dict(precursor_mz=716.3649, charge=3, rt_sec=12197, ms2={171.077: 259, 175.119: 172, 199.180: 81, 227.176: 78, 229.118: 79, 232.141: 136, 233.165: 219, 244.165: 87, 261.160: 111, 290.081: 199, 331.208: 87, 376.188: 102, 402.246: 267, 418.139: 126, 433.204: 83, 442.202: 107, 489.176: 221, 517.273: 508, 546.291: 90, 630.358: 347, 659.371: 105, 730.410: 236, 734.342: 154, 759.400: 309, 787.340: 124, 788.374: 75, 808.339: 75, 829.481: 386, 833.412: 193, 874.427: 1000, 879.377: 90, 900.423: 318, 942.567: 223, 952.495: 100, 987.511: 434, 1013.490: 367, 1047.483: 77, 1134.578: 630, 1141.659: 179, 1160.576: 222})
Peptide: AKENSPC[Carbamidomethyl]LIFIDEIDAVGR
Reliability: 99%
Competing matches: none
Formula: C93H151N25O31S
Mass error: +0.0 ppm
Matched intensity: 62%
Bonds covered: 12 of 18
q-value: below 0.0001
Interpreted peaks:
175.119 y1
232.141 y2
331.208 y3
402.246 y4
517.273 y5
630.358 y6
759.400 y7
874.427 y8
987.511 y9
1134.578 y10
787.340 b7
900.423 b8
1160.576 b10
442.202 b8-NH3^2
199.180 internal-LI-CO
227.176 internal-LI
229.118 internal-ID
233.165 internal-IF-CO
261.160 internal-IF
376.188 internal-FID

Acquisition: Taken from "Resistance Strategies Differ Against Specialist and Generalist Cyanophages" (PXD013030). Conditions of this sample: organism: Synechococcus; treatment: cyanophage infection. The digesting enzyme was trypsin. Instrument: Q Exactive, HCD.